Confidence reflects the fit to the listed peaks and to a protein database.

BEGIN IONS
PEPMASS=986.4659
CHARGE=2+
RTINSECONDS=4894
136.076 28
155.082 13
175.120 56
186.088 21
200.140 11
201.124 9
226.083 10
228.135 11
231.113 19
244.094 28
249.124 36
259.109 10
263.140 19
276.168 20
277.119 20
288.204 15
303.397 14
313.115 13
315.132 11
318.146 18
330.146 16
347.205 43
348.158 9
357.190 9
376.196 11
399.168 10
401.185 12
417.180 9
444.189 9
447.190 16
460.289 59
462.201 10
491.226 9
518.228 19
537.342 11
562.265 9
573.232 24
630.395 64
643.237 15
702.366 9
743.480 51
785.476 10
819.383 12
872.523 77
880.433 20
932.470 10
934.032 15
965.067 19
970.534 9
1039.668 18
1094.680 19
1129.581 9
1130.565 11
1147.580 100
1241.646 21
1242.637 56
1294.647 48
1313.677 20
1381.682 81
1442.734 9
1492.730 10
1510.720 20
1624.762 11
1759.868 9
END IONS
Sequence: EFANESFC[Carbamidomethyl]DEIGILATR
P(correct): 0.99
Share of listed intensity explained: 60%; Cleavages seen: 13 of 16; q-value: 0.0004; Protein: Uridylate kinase (pyrH, Q6M086); Species: Methanococcus maripaludis; Observed mass: 1970.917 Da
Peaks accounted for:
ion	m/z
y10	1147.580
y12	1381.682
y8	872.523
y6	630.395
y4	460.289
y1	175.120
y7	743.480
y11	1294.647
y3	347.205
a2	249.124
int. NE	244.094
b5-H2O	573.232
int. AN	186.088
b2	277.119
y13	1510.720
y2	276.168
b3-H2O	330.146
y14	1624.762
y10-NH3	1130.565
int. ANE	315.132
int. NE-H2O	226.083
b4	462.201
b2-H2O	259.109
b3	348.158
b4-H2O	444.189
y10-H2O	1129.581

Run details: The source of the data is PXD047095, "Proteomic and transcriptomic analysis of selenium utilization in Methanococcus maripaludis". Sample: Methanococcus maripaludis. The study asks which genes and proteins of the methanogenic archaeon Methanococcus maripaludis respond to selenium supply. Five replicate cultures grown with selenite (culture 0) were serially passaged eight times in selenium-free medium (cultures 1 to 8), and the proteome and transcriptome of selenium-adequate and selenium-depleted cells were compared. Selenium sources and putative transporter mutants were further tested with a reporter strain. The protease used was trypsin. Instrument: Q Exactive (fragmentation by HCD).